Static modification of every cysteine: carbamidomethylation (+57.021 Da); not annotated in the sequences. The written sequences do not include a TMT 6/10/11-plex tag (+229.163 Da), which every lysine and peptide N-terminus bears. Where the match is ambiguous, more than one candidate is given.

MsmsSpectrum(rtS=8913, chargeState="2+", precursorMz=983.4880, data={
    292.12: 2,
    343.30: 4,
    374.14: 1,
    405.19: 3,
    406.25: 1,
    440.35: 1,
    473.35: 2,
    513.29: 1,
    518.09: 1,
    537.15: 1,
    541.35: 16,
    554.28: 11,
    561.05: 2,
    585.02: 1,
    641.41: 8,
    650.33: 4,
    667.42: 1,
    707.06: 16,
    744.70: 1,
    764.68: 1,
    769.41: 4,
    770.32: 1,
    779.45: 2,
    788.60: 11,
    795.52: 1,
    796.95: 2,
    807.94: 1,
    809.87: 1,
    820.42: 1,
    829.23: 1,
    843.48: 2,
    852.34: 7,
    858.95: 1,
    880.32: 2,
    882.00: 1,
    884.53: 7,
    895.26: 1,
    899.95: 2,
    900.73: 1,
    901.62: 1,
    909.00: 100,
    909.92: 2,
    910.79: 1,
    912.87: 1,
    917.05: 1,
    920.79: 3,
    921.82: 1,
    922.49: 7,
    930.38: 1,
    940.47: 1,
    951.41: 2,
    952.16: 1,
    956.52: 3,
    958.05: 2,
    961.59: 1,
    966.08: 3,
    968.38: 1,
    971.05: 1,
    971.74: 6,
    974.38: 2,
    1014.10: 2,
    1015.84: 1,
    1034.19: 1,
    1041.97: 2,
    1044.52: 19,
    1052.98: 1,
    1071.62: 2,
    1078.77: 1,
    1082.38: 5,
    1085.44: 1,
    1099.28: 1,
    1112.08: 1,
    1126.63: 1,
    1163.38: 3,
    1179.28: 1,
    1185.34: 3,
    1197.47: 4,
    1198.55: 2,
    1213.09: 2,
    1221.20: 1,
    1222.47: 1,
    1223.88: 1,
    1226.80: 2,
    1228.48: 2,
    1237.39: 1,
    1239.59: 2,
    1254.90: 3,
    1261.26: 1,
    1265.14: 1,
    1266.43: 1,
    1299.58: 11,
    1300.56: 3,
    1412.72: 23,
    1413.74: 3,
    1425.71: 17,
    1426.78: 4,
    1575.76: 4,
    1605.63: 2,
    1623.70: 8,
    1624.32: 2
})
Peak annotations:
554.28  y4
922.49  y8
1082.38  y9
1197.47  y10
1425.71  y12
1623.70  y14
343.30  b1
541.35  b3
769.41  b5
884.53  b6
1044.52  b7
1228.48  b9
1299.58  b10
1412.72  b11
1575.76  b12
909.00  b14(2+)
650.33  y5-NH3
770.32  b5 13C
1198.55  y10 13C
1300.56  b10 13C
1413.74  b11 13C
1426.78  y12 13C
Possible peptides:
#1 LPTPMDCPSAIYQLM [0.99]
Modified residues: only the fixed ones | Calculated monoisotopic mass: 1964.9613 Da | Share of listed intensity explained: 62% | Neutral mass: 1964.961 Da | Specificity: one end was not made by the enzyme

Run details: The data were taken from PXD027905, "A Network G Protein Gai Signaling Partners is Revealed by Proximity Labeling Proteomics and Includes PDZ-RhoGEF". Material from Homo sapiens was analysed. Protease used: trypsin. Acquisition details: instrument Orbitrap Fusion, fragmentation CID. MS2 resolution: low (0.5 m/z tolerance).